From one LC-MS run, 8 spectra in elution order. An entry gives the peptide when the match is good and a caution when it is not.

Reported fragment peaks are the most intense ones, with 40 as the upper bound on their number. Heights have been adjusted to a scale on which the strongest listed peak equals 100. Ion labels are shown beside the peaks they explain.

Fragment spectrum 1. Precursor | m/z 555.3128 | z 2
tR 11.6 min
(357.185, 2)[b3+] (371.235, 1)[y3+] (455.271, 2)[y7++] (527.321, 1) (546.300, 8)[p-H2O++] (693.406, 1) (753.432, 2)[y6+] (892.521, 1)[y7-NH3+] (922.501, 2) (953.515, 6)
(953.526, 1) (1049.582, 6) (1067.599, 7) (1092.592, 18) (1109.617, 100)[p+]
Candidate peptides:
1. AERPERPVR - highly likely
Monoisotopic mass: 1108.6101 Da | Measured neutral mass: 1108.611 Da

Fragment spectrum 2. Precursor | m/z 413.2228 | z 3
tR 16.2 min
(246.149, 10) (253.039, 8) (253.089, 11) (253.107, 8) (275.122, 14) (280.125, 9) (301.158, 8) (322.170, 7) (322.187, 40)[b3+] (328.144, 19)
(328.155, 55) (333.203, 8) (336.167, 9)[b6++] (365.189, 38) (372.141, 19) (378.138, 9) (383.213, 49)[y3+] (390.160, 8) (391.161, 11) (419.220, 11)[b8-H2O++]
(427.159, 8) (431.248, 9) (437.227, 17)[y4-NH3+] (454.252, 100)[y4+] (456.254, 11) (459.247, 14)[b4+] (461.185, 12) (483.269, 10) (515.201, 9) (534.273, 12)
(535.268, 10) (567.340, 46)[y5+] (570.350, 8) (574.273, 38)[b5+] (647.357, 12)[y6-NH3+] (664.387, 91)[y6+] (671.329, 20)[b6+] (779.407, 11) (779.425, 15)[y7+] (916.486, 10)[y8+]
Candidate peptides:
1. LAHHDPLAHAR - almost certain
Monoisotopic mass: 1236.6476 Da | Measured neutral mass: 1236.647 Da

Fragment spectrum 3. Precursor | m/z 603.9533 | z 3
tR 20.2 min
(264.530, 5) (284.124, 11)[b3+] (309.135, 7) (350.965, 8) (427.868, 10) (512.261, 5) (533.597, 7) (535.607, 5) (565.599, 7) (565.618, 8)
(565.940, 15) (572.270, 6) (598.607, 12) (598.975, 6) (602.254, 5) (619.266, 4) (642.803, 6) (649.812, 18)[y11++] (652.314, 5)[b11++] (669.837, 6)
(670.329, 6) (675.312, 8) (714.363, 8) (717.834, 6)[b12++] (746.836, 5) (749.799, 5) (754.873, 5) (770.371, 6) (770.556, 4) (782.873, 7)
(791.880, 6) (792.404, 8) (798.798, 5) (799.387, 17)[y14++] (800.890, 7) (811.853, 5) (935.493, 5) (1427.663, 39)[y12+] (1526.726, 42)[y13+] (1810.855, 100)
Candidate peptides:
1. DPAVEC[Carbamidomethyl]RPIHQMSGGR - highly likely
Monoisotopic mass: 1808.8410 Da | Measured neutral mass: 1808.838 Da

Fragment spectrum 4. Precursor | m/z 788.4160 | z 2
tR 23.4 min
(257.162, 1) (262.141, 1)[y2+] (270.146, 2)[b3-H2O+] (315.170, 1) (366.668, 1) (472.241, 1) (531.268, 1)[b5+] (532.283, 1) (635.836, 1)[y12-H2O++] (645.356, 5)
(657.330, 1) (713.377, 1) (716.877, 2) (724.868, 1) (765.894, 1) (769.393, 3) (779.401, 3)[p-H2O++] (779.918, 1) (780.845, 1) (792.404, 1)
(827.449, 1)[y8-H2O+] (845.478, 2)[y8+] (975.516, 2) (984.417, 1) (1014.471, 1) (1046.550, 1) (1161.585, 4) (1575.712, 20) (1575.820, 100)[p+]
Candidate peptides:
1. SSLKDAEGGVEKLDK - about even
Measured neutral mass: 1574.817 Da

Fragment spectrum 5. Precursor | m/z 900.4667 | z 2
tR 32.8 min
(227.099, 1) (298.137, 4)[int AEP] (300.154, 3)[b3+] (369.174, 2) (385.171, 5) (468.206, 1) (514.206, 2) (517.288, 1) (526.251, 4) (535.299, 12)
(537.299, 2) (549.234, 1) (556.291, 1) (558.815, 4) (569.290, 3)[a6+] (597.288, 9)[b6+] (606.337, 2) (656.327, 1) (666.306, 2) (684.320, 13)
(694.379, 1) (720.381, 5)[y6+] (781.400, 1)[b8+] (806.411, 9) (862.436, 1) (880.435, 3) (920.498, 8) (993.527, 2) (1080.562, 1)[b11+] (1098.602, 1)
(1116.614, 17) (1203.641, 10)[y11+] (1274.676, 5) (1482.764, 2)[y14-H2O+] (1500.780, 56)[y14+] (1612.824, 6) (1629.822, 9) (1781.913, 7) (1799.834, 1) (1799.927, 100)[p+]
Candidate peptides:
1. DALAEPLALEGRFGQGR - more likely than not
Measured neutral mass: 1798.919 Da

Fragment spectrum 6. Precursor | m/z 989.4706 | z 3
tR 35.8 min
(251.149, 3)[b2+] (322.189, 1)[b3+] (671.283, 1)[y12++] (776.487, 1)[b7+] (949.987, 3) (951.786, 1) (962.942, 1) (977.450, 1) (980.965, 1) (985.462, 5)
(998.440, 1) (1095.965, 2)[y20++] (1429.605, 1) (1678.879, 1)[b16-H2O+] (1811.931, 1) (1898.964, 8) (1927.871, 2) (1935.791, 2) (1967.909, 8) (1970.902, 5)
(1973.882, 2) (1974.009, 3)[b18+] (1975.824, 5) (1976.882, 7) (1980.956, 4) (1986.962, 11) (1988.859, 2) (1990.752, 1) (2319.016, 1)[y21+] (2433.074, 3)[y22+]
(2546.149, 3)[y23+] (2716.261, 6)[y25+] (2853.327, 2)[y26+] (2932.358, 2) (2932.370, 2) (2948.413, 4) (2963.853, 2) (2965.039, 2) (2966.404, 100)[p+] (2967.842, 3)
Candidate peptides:
1. LHAVINKPGQFEGFSANYSGDGFSHMR - highly likely
Monoisotopic mass: 2965.3930 Da | Measured neutral mass: 2965.390 Da

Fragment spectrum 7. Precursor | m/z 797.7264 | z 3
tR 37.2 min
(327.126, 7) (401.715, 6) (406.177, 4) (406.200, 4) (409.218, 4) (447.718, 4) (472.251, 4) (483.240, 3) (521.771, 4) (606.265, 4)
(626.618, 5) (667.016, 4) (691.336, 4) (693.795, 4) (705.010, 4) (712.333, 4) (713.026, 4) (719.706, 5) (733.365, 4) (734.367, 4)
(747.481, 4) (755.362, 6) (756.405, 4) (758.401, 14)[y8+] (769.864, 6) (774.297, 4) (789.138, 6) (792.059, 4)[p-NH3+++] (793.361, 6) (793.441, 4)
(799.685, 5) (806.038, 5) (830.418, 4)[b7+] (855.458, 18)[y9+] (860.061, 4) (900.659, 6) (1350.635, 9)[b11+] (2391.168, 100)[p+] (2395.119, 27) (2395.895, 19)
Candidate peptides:
1. MREDGKIDYIEWPGGDLPATK - about even
Measured neutral mass: 2390.157 Da

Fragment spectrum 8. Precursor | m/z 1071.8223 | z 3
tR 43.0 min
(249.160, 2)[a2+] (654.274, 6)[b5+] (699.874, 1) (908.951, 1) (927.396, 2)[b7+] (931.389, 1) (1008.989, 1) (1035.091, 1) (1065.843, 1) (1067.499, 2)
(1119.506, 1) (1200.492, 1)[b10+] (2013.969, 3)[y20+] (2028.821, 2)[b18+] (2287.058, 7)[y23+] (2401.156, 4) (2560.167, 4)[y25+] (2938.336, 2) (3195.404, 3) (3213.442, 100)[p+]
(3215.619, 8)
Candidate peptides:
1. LYDDFC[Carbamidomethyl]LGDTPSMFGHGDPSVAAAVSDQIK - about even
Measured neutral mass: 3212.445 Da

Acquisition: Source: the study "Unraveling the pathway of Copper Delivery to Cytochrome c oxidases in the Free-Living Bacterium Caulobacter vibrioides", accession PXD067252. Organism(s): Caulobacter vibrioides NA1000. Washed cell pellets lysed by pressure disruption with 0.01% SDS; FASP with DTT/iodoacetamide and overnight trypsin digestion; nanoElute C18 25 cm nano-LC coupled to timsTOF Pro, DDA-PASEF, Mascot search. Experimental condition: strain: NA1000; material: whole cells. The proteins were cleaved with trypsin. Acquisition was done on timsTOF Pro.